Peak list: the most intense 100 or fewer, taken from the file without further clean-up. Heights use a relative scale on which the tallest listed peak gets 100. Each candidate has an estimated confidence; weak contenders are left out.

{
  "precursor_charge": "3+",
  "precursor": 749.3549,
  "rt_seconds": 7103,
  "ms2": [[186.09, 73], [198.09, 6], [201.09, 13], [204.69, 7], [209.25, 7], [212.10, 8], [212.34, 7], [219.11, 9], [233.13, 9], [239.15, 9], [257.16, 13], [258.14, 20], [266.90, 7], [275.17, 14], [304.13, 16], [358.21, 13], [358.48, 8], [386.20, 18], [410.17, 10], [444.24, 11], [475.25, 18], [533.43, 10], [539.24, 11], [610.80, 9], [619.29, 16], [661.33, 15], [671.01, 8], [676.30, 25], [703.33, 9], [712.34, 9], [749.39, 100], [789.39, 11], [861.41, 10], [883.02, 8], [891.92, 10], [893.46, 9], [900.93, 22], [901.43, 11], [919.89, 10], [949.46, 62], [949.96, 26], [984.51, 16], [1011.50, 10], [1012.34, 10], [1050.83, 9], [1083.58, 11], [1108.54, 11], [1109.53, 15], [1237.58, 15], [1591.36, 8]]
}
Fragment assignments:
* 275.17 = y2 +QK
* 475.25 = y4 +AE
* 661.33 = y5 +W
* 861.41 = y7 +AE
* 1109.53 = y9 +TF
* 900.93 = y15 2+
* 949.46 = y16 2+ +P
* 186.09 = b2 +AN
* 257.16 = y2-H2O
* 258.14 = y2-NH3
* 386.20 = y3-H2O
* 891.92 = y15-H2O 2+
* 201.09 = AE internal
* 219.11 = FA internal
* 539.24 = PPTQD internal
* 676.30 = PPTQDH internal
* 901.43 = y15 2+ isotope
* 949.96 = y16 2+ isotope
Candidates:
  ANYPPTQDHLTFAEWAEQK: strong, 90%
PTMs: none | Molecular formula: C102H144N26O32 | Precursor error: -0.5 ppm | Matched intensity: 48% | Cleavages seen: 8 of 18 | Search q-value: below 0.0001 | Protein match: Phytoene desaturase (CT0807, Q8KE83) | Taxon: Chlorobaculum tepidum | Order not fixed by the main ion series: A1-N2, P5-L10, T11-F12, A13-E14, A16-E17, Q18-K19

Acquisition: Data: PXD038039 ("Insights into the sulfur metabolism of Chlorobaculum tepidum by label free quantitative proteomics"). Organism of origin: Chlorobaculum tepidum TLS. Recorded for this sample: material: whole cell lysate; time: 40 hours post incubation. Peptides were produced with trypsin as the protease. Dissociation method: HCD.